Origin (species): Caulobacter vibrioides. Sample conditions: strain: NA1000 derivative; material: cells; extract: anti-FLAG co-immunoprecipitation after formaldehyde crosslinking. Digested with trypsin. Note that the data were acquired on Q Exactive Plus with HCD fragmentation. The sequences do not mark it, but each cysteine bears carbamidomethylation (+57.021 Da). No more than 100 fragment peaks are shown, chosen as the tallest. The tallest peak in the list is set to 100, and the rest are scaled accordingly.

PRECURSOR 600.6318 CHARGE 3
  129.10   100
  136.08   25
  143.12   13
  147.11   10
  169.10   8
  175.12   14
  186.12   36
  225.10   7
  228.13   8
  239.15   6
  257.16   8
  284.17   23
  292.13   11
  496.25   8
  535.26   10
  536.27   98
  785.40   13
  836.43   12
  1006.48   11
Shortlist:
  GKAFYQVGAASHSPDHK	fairly high
Elemental formula: C80H118N24O24 | Precursor mass error: -0.8 ppm | Backbone bonds with an ion: 6 of 16 | Protein's organism: Caulobacter vibrioides | Observed mass: 1798.874 Da | Stretches of unproven order: G1-K2, F4-V7, G8-S13, P14-D15
Explained peaks: y1-H2O 129.10; immonium Y 136.08; y1 147.11; b2-NH3 169.10; b2 186.12; internal VGA 228.13; b3-H2O 239.15; b3 257.16; y2 284.17; y4 496.25; y10 1006.48